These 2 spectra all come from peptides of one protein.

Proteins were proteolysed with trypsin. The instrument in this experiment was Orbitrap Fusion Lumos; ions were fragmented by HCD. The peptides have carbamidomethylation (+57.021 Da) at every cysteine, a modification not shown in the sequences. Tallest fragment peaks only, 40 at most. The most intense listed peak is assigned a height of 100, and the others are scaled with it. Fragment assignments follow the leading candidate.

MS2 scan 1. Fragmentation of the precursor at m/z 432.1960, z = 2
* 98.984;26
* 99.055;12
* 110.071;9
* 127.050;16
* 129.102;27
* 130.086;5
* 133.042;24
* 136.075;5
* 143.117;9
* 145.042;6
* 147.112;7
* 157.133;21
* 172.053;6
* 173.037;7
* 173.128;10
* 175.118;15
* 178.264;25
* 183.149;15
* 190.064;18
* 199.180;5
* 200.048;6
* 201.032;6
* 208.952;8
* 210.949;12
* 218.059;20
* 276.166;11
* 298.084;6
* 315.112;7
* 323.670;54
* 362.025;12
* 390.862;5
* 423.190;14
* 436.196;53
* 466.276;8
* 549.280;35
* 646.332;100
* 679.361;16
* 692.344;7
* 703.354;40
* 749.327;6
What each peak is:
a1: 133.042
y1: 175.118
a2: 190.064
b2-H2O: 200.048
b2: 218.059
y2: 276.166
b3: 315.112
y5^2: 323.670
parent-H2O^2: 423.190
y3: 436.196
y4: 549.280
y5: 646.332
y6: 703.354
Assignment: CGPLCTR
Probability: 99%
Competing matches: none in contention

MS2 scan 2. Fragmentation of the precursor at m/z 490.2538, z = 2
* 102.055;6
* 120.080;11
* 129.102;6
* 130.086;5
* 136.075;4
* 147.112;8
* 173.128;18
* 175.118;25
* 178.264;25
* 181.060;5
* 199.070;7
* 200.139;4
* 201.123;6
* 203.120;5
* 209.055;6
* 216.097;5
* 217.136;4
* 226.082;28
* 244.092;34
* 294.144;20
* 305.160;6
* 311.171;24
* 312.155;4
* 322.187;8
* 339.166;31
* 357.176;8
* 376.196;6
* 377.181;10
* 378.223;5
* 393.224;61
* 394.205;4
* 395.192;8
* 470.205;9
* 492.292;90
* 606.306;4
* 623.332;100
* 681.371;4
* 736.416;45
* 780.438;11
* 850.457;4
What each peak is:
a1: 102.055
F immonium: 120.080
y1: 175.118
a2: 216.097
b2-H2O: 226.082
b2: 244.092
y2-NH3: 305.160
y2: 322.187
b3-H2O: 339.166
b3: 357.176
y3-NH3: 376.196
y3: 393.224
b4-H2O: 470.205
y4: 492.292
y5-NH3: 606.306
y5: 623.332
y6: 736.416
y7: 850.457
Assignment: ENIMVAFR
Probability: 99%
Competing matches: none in contention

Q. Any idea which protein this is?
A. Aquaporin-4 (CHST9, A0A2I3MT76, Papio anubis).

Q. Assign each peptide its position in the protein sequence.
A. CGPLCTR (16-22), ENIMVAFR (23-30).

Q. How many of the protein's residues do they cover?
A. 15 out of 326 residues (5%).